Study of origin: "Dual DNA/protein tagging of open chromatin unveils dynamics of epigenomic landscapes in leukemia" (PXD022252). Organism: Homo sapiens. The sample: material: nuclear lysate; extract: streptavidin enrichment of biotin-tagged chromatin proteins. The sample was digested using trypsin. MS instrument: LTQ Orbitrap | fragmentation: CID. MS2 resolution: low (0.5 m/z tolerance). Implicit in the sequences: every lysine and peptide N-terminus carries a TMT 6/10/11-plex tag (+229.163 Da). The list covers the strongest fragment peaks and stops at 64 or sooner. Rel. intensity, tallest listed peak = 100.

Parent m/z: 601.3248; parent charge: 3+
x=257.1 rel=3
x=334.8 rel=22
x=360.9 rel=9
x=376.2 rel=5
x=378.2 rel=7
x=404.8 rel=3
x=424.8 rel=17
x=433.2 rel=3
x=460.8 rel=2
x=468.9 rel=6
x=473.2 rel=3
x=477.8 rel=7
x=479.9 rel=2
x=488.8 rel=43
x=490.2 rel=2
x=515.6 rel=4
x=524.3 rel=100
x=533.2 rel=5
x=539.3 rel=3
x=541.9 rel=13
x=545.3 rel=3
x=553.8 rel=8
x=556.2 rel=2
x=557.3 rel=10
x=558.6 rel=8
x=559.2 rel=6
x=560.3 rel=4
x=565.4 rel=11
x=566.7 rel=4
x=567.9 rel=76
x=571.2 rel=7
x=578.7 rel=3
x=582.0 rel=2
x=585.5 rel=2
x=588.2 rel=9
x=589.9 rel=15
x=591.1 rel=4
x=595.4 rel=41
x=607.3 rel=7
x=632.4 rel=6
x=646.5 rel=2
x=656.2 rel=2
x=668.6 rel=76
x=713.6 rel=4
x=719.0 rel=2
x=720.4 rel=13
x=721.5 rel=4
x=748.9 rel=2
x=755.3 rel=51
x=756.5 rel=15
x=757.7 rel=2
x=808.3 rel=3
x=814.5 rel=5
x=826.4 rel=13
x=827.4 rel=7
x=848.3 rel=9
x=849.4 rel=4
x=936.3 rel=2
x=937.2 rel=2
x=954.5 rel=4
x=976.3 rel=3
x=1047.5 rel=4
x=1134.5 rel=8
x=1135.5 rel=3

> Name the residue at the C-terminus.
R, arginine.

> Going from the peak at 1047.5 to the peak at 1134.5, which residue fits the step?
That is a gap of 87.0, so it matches serine (S) (residue mass 87.0).

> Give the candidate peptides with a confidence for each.
1) VDLYQQASPPDALR (prob. 99%)

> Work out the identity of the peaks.
668.6 [y6] | 334.8 [y6(2+)] | 755.3 [y7] | 378.2 [y7(2+)] | 826.4 [y8] | 954.5 [y9] | 477.8 [y9(2+)] | 541.9 [y10(2+)] | 557.3 [b3] | 720.4 [b4] | 360.9 [b4(2+)] | 848.3 [b5] | 424.8 [b5(2+)] | 488.8 [b6(2+)] | 1047.5 [b7] | 524.3 [b7(2+)] | 1134.5 [b8] | 567.9 [b8(2+)] | 814.5 [b13(2+)] | 539.3 [b3-18] | 607.3 [b9-18(2+)] | 748.9 [b12-18(2+)] | 595.4 [precursor-18(3+)] | 721.5 [b4+i] | 756.5 [y7+i] | 827.4 [y8+i] | 849.4 [b5+i] | 1135.5 [b8+i]

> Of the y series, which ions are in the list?
y6, y7, y8, y9 and y10.

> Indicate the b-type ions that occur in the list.
b3, b4, b5, b6, b7, b8 and b13.

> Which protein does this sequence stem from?
Protein PRRC2A (PRRC2A, P48634), residues 2106 to 2119.